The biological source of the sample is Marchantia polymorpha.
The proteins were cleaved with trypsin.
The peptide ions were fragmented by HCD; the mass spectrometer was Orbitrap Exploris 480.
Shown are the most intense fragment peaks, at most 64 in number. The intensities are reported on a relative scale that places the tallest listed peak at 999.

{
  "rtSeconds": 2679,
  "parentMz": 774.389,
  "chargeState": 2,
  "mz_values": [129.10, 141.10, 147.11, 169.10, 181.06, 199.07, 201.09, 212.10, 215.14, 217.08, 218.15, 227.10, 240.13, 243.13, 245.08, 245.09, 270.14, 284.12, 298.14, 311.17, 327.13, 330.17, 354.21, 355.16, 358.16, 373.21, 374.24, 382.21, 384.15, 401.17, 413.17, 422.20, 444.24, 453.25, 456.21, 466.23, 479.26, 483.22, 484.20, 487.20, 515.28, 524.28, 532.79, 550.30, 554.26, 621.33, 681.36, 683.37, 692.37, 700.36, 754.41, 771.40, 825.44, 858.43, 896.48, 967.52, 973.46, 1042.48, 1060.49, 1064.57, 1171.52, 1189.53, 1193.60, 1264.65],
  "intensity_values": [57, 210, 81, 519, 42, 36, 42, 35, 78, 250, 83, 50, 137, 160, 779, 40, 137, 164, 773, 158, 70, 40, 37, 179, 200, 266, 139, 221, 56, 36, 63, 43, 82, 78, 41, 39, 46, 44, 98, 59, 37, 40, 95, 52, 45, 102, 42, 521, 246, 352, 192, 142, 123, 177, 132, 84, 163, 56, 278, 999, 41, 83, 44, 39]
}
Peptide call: DAPAEPAAAAPAAAPEK
Reliability: confident
Other candidates: none
Backbone bonds with an ion: 13 of 16
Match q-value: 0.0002
Taxon: Marchantia polymorpha
Observed mass: 1546.763 Da
Residues whose order the peaks leave open: D1-A2, P11-A12, P15-E16
Labelled peaks: {"129.10": "y1-H2O+", "147.11": "y1+", "240.13": "int. APA", "284.12": "b3+", "298.14": "int. PAE", "311.17": "int. PAAA", "355.16": "b4+", "373.21": "y3+", "382.21": "int. PAAAA", "444.24": "y4+", "456.21": "a5+", "466.23": "int. PAEPA", "479.26": "int. PAAAAP", "484.20": "b5+", "515.28": "y5+", "532.79": "y12++", "681.36": "y15++", "683.37": "y7+", "754.41": "y8+", "825.44": "y9+", "896.48": "y10+", "967.52": "y11+", "1064.57": "y12+", "1193.60": "y13+", "1264.65": "y14+"}